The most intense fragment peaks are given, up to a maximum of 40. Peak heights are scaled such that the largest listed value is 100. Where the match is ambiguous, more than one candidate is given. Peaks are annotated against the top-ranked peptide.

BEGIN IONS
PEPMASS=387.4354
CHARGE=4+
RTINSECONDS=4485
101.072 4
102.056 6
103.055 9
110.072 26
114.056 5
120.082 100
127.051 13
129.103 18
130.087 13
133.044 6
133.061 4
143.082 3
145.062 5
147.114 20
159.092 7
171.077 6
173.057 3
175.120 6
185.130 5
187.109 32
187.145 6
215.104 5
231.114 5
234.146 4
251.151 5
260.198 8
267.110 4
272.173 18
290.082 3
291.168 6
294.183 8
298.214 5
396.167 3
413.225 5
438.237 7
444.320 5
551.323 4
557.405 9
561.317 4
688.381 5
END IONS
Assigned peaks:
mz,ion
147.114,y1 +K
234.146,y2 +S
291.168,y3 +G
438.237,y4 +F
551.323,y5 +L
688.381,y6 +H
413.225,y7^2 +H
129.103,y1-H2O
130.087,y1-NH3
127.051,internal GS-H2O
145.062,internal GS
173.057,internal GD
251.151,internal LH
290.082,internal C[Carbamidomethyl]E
102.056,imm E
110.072,imm H
120.082,imm F
133.044,imm C(cam)
ID: FGDC[Carbamidomethyl]ELHHLFGSK (0.99)
Modifications: carbamidomethylation on C4
Error: +5.8 ppm
Source protein: Golgi to ER traffic protein 4 (CAALFM_C502210WA, A0A1D8PND7)
Residues the ladder does not order: F1-L6

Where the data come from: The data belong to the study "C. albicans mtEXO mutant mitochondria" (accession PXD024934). Source species: Candida albicans. Sample details: material: isolated mitochondria; extract: FASP trypsin digest. Proteolytic enzyme: trypsin. MS/MS on LTQ Orbitrap Elite, fragmentation by HCD.